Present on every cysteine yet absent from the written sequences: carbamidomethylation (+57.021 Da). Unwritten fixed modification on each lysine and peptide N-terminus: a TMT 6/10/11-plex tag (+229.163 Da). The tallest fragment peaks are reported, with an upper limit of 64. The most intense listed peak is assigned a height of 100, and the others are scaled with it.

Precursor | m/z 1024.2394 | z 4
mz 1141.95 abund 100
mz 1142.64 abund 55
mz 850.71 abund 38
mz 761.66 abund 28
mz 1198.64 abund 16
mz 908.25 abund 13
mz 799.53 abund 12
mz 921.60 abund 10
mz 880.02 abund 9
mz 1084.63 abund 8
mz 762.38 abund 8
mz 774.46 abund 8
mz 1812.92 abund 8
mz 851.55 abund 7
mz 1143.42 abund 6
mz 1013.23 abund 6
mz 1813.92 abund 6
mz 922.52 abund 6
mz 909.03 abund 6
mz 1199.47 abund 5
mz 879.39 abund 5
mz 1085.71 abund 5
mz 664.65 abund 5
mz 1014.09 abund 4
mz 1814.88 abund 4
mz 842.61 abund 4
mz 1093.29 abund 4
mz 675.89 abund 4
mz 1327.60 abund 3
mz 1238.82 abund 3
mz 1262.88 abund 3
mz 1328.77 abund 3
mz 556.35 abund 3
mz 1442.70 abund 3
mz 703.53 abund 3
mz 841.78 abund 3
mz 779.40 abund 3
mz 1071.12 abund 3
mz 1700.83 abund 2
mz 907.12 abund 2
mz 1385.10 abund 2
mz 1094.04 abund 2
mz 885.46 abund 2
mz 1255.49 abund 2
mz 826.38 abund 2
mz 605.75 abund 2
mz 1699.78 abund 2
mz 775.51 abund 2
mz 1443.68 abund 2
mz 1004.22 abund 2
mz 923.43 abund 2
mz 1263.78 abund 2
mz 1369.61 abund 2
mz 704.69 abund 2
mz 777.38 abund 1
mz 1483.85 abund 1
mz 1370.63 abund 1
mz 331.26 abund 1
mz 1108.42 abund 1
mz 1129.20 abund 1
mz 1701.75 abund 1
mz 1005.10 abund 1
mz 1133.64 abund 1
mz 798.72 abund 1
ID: TPQFAFYNEDQELPCPLGPGECYELHVHCK
Estimated probability: 0.99
Alternative assignments: nothing close
Formula: C177[13C]8H271N43[15N]2O54S3 | Calculated monoisotopic mass: 4092.9214 Da | Error: +1.7 ppm | Matched intensity: 66% | Bonds covered: 15 of 29 | From protein: Helicase MOV-10 (MOV10, Q9HCE1) | Species: Homo sapiens | Precursor neutral mass: 4092.928 Da
Fragment ions: b1 331.26, b3 556.35, y15 3+ 675.89, b4 703.53, b4 13C 704.69, y17 3+ 761.66, b5 774.46, b5 13C 775.51, y18 3+ 799.53, b12 2+ 850.71, y13 2+ 908.25, b6 921.60, b6 13C 922.52, y15 2+ 1013.23, b7 1084.63, b7 13C 1085.71, y16 2+ 1093.29, y17 2+ 1141.95, b8 1198.64, b8 13C 1199.47, y19 2+ 1262.88, b9 1327.60, b9 13C 1328.77, b10 1442.70, b10 13C 1443.68, b12 1699.78, b13 1812.92, b13 13C 1813.92

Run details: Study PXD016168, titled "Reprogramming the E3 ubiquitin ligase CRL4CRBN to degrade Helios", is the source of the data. Organism: Homo sapiens. Conditions of this sample: run type: fraction series; strain: Jurkat; material: cells; health: T-cell acute lymphoblastic leukemia cell line; time: 4 hours; tmt channels: vehicle (DMSO) x3, ALV1 1 µM, ALV2 1 µM; fraction: 20. Digestion of the proteins employed trypsin. Spectra were acquired by CID fragmentation; the instrument was Orbitrap Fusion Lumos. MS2 resolution: low (0.5 m/z tolerance).